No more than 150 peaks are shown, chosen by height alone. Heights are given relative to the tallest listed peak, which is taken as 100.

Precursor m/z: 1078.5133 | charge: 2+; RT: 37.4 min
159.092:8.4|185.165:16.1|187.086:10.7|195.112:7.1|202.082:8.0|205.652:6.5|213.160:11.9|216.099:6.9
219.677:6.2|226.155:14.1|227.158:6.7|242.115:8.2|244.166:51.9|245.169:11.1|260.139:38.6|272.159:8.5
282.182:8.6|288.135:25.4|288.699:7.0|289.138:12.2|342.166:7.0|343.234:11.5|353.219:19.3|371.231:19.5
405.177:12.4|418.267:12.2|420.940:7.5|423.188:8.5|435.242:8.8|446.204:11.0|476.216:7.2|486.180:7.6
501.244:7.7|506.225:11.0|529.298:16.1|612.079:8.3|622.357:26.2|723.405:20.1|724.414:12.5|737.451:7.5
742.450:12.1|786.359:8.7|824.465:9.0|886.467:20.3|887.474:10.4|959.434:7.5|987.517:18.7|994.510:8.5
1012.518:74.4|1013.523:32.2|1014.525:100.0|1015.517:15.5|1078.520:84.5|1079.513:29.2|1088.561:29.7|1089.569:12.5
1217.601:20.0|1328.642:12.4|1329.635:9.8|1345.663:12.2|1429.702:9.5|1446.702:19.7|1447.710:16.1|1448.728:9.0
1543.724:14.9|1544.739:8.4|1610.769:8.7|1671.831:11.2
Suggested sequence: TWTGTYTQETTYTGFGTIK 99%
Monoisotopic mass: 2155.0110 Da
Cleavages seen: 11 of 18
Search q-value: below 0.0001
Taxon: Flavobacterium johnsoniae
Explained peaks: immonium W (159.092), a2 (260.139), internal GTI (272.159), b2 (288.135), y3-18 (343.234), y4 (418.267), internal TGTY (423.188), b4 (446.204), y6 (622.357), y7 (723.405), y7+i (724.414), y8 (886.467), y8+i (887.474), y9 (987.517), p^2 (1078.520), y10 (1088.561), y10+i (1089.569), y11 (1217.601), y12-17 (1328.642), y12-17+i (1329.635), y12 (1345.663), y13 (1446.702), y13+i (1447.710)

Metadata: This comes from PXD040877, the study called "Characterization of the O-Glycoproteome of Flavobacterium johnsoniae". Sample from Flavobacterium johnsoniae UW101. Experimental condition: strain: UW101; extract: SDS-PAGE gel bands, trypsin digest. The peptides come from proteins digested with trypsin. Instrument of acquisition: Orbitrap Fusion Lumos.